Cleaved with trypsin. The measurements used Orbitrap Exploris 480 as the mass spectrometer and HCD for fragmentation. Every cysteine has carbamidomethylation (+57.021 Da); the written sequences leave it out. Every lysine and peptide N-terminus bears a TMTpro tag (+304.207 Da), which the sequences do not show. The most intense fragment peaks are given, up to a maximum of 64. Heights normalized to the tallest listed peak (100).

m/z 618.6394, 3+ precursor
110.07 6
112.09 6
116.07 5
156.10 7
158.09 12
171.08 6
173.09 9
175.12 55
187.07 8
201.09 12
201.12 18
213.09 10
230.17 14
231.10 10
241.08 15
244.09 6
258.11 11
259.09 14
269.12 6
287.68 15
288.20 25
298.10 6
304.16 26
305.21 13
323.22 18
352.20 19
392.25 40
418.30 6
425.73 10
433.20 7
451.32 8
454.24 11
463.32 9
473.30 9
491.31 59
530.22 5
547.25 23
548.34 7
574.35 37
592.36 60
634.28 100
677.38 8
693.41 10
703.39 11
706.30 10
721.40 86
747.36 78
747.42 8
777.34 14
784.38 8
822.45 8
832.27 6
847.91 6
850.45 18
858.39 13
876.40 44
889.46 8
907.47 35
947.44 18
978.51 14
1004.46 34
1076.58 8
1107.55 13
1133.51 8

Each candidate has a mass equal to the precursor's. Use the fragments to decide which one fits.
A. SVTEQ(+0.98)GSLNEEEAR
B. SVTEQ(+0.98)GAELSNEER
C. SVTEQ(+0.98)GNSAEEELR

Answer B: SVTEQ(+0.98)GAELSNEER.

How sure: very high
Assignments:
ion	m/z
imm R-NH3	112.09
y1-NH3	158.09
int. AE-CO	173.09
y1	175.12
int. Q(+0.98)G	187.07
int. AE	201.09
int. VT	201.12
int. TE-H2O	213.09
int. TE	231.10
int. EQ(+0.98)-H2O	241.08
int. NE	244.09
int. Q(+0.98)GA	258.11
int. EQ(+0.98)	259.09
y2	304.16
whole tag	305.21
b1	392.25
y3	433.20
a2	463.32
b2-H2O	473.30
b2	491.31
y4-NH3	530.22
y4	547.25
b3-H2O	574.35
b3	592.36
y5	634.28
a4	693.41
b4-H2O	703.39
b4	721.40
y6	747.36
a5	822.45
b5	850.45
y7-H2O	858.39
y7	876.40
b6-H2O	889.46
b6	907.47
y8	947.44
b7	978.51
y9	1004.46
b8	1107.55
y10	1133.51